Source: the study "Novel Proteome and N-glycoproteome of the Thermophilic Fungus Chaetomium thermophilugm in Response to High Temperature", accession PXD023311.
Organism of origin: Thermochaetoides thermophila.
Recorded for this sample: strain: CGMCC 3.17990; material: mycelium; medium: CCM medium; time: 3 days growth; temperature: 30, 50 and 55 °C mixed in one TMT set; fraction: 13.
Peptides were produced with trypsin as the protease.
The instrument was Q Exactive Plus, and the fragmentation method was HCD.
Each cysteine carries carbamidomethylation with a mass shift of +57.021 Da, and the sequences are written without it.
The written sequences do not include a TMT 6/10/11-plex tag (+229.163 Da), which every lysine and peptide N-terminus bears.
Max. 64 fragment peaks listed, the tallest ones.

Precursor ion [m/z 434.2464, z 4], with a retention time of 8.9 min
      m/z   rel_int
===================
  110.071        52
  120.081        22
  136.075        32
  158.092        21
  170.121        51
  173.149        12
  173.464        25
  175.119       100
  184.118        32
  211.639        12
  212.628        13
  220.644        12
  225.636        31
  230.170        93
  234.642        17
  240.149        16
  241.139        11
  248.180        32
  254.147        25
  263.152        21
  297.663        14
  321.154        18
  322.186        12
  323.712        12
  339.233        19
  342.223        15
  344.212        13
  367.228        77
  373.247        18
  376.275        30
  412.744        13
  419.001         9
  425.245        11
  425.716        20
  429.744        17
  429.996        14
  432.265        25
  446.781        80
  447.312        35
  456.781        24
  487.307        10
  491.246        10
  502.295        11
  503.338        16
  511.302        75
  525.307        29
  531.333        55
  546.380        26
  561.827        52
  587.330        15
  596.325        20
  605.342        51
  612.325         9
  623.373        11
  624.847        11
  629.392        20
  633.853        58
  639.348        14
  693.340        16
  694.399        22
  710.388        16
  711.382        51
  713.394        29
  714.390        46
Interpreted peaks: imm H 110.07, imm F 120.08, y1-NH3 158.09, y1 175.12, b1^2 184.12, b2-H2O^2 225.64, whole tag 230.17, b2^2 234.64, b3-H2O^2 254.15, b3^2 263.15, b4-H2O^2 297.66, y3^2 323.71, a1 339.23, b1 367.23, y4^2 373.25, parent-H2O^4 429.74, parent-H2O^4 13C 430.00, y5^2 446.78, y6-H2O^2 502.30, y6^2 511.30, y7^2 561.83, y8^2 605.34, b4 612.33, y9-H2O^2 624.85, y3-NH3 629.39, y9^2 633.85
Interpretation: HTGSTEFVNKR, very high, 99%
Mods: only the fixed ones
Mass error: -3.5 ppm
Bonds covered: 9 of 10
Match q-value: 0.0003
Protein: DUF1237 domain-containing protein (CTHT_0034030, G0S635)
Location: 255-265
Taxon: Chaetomium thermophilum
Order taken from the database: N9-K10